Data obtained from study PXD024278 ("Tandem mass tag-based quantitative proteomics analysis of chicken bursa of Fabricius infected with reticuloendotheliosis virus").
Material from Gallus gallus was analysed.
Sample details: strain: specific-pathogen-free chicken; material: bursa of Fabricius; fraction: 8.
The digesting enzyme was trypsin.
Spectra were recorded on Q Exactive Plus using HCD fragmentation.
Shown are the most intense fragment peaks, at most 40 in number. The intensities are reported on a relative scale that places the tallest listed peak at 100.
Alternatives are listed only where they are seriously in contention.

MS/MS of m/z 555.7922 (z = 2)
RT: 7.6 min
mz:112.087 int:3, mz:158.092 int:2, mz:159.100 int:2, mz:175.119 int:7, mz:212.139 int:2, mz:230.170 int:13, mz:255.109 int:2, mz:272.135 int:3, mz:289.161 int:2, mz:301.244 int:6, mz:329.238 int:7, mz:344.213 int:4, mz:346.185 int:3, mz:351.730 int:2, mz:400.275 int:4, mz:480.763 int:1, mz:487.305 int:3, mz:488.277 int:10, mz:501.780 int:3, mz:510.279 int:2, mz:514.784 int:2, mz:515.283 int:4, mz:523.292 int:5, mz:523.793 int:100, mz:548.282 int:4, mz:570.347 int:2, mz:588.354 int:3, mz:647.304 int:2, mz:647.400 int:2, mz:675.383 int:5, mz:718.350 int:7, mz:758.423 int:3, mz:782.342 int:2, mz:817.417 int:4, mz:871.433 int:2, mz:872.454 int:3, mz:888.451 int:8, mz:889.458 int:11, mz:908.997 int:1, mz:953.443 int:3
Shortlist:
  (tmt)-VASTSM(ox)NR	99%
Chemical formula: C41[13C]4H80N13[15N]O16S
Monoisotopic mass: 1109.5702 Da
Matched intensity: 69%
Bonds covered: 7 of 7
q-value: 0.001
Protein match: Kinesin family member 15 (KIF15, A0A8V0Z5V9)
Protein positions: 227-234
Taxon: Gallus gallus
Measured neutral mass: 1109.570 Da
Residues whose order the peaks leave open: none
Assigned peaks: 175.119 is y1+, 289.161 is y2+, 782.342 is y7+, 329.238 is b1+, 400.275 is b2+, 487.305 is b3+, 588.354 is b4+, 675.383 is b5+, 158.092 is y1-NH3+, 272.135 is y2-NH3+, 647.304 is y6-CH4SO+, 718.350 is y7-CH4SO+, 570.347 is b4-H2O+, 758.423 is b6-CH4SO+, 301.244 is a1+, 523.793 is parent-CH4SO++, 112.087 is R-NH3 immonium, 230.170 is tag ion